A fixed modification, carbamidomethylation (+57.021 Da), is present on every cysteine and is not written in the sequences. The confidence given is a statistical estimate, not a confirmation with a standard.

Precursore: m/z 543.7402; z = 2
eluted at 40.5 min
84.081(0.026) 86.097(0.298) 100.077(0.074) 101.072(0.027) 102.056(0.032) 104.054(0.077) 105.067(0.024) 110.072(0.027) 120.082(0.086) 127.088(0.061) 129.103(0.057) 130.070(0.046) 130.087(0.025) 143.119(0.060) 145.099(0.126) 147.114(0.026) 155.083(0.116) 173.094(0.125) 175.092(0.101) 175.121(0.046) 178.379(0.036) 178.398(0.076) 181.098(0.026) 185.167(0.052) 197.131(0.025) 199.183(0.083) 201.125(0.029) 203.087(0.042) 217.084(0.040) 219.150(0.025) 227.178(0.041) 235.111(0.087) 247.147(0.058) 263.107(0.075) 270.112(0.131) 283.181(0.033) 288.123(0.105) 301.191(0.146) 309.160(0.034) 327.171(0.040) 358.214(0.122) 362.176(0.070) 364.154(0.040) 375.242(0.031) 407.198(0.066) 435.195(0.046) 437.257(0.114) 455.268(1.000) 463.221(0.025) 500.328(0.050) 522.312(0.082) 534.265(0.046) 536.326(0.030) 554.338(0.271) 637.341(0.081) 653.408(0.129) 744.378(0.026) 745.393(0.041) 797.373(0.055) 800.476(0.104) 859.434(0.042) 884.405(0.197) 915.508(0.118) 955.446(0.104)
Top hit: MASCDFSIR [99%]
Chemical formula: C44H71N13O15S2
Calculated mass: 1085.4634 Da
Precursor error: +2.2 ppm
Matched intensity: 24%
Bonds covered: 7 of 8
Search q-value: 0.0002
Protein match: Lysosomal acid glucosylceramidase (GBA1, P04062)
Neutral mass: 1085.466 Da
Assignments: 175.12 is y1; 375.24 is y3; 522.31 is y4; 637.34 is y5; 797.37 is y6; 884.41 is y7; 955.45 is y8; 203.09 is b2; 358.21 is y3-NH3; 175.09 is a2; 86.10 is imm L/I; 104.05 is imm M; 120.08 is imm F
Looks chimeric with: ATDFVVPGPGK/2 at m/z 544.29, with 147.11 is y1; 173.09 is b2; 288.12 is b3; 301.19 is y3; 435.20 is b4; 455.27 is y5; 534.27 is b5; 554.34 is y6; 653.41 is y7; 800.48 is y8; 915.51 is y9

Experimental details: Species: Homo sapiens. Experimental condition: material: facial skin (microdermabrasion sample). Digest: trypsin. These are HCD spectra acquired on Orbitrap Fusion Lumos.